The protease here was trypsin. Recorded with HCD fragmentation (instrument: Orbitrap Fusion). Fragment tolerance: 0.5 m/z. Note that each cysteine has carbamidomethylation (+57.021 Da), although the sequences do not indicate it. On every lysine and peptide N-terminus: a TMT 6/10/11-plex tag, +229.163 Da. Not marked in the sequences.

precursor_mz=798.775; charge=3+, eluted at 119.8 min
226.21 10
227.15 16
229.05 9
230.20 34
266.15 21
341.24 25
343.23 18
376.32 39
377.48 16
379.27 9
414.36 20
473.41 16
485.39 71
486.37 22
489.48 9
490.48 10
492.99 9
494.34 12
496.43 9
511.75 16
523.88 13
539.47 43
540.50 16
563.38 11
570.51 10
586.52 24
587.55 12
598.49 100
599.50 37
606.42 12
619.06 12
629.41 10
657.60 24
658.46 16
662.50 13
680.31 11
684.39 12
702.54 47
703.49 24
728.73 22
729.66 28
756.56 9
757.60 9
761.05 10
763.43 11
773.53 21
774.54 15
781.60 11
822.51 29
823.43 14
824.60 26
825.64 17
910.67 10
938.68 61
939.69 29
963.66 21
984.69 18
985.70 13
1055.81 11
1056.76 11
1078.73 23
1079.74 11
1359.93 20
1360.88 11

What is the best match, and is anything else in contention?
#1 LAALPENPPAIDW[Trp->Kynurenin]AYYK, highly likely

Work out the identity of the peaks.
y1 376.32 | y2 539.47 | y3 702.54 | y4 773.53 | y5 963.66 | y6 1078.73 | y9 1359.93 | y9 2+ 680.31 | b2 414.36 | b3 485.39 | b4 598.49 | b6 824.60 | b7 938.68 | y4-NH3 756.56 | a4 570.51 | a7 910.67 | b3 isotope 486.37 | y2 isotope 540.50 | b4 isotope 599.50 | y3 isotope 703.49 | b6 isotope 825.64 | b7 isotope 939.69 | y6 isotope 1079.74 | y9 isotope 1360.88

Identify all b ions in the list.
b2, b3, b4, b6 and b7.